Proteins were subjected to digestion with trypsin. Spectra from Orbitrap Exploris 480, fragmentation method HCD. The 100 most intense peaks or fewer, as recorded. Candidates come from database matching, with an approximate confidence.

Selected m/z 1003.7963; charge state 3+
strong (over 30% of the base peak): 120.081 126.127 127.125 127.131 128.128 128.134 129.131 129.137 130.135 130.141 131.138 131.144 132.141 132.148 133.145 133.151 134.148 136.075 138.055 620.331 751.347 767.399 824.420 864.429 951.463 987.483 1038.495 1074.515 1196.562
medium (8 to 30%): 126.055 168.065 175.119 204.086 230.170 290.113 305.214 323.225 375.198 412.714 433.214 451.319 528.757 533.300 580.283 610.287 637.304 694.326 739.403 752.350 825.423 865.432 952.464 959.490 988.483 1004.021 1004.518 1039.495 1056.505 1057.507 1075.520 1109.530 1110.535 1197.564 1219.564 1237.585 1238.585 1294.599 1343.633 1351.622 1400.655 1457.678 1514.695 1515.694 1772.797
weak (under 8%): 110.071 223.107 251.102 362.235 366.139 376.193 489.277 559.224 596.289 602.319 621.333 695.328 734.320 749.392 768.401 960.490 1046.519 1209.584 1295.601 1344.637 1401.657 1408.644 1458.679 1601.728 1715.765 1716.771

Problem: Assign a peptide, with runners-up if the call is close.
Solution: [TMTpro]-GGGGSFGYSYGGGSGGGFSASSLGGGFGGGSR (prob. 99%)

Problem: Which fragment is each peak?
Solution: 136.075 -> immonium Y, 751.347 -> y9, 824.420 -> b7, 132.148 -> reporter ion, 1038.495 -> y12, 127.125 -> reporter ion, 126.127 -> reporter ion, 131.138 -> reporter ion, 987.483 -> b8, 1196.562 -> y14, 131.144 -> reporter ion, 129.131 -> reporter ion, 130.135 -> reporter ion, 120.081 -> immonium F, 128.128 -> reporter ion, 130.141 -> reporter ion, 620.331 -> b5, 127.131 -> reporter ion, 1074.515 -> b9, 133.151 -> reporter ion, 134.148 -> reporter ion, 129.137 -> reporter ion, 133.145 -> reporter ion, 132.141 -> reporter ion, 951.463 -> y11, 767.399 -> b6, 128.134 -> reporter ion, 864.429 -> y10, 1056.505 -> b9-H2O, 694.326 -> y8, 1109.530 -> y13, 1197.564 -> y14 iso1, 752.350 -> y9 iso1, 1039.495 -> y12 iso1, 959.490 -> a8, 1237.585 -> b10, 433.214 -> y5, 1514.695 -> y18, 988.483 -> b8 iso1, 1294.599 -> b11, 175.119 -> y1, 1075.520 -> b9 iso1, 952.464 -> y11 iso1, 1772.797 -> y22, 1110.535 -> y13 iso1, 1400.655 -> y16, 1219.564 -> b10-H2O, 739.403 -> a6, 825.423 -> b7 iso1, 637.304 -> y7, 1515.694 -> y18 iso1, 305.214 -> whole tag, 1343.633 -> y15, 533.300 -> b4, 1351.622 -> b12, 865.432 -> y10 iso1, 1457.678 -> y17, 1057.507 -> b9-H2O iso1, 580.283 -> y6, 1238.585 -> b10 iso1, 1046.519 -> a9, 768.401 -> b6 iso1, 376.193 -> y4, 602.319 -> b5-H2O, 1209.584 -> a10, 251.102 -> internal YS, 223.107 -> internal YS-CO, 1715.765 -> y21, 362.235 -> b1, 1401.657 -> y16 iso1, 749.392 -> b6-H2O, 695.328 -> y8 iso1, 1601.728 -> y19, 960.490 -> a8 iso1, 621.333 -> b5 iso1, 734.320 -> y9-NH3, 1408.644 -> b13, 1295.601 -> b11 iso1, 1344.637 -> y15 iso1, 1458.679 -> y17 iso1, 1716.771 -> y21 iso1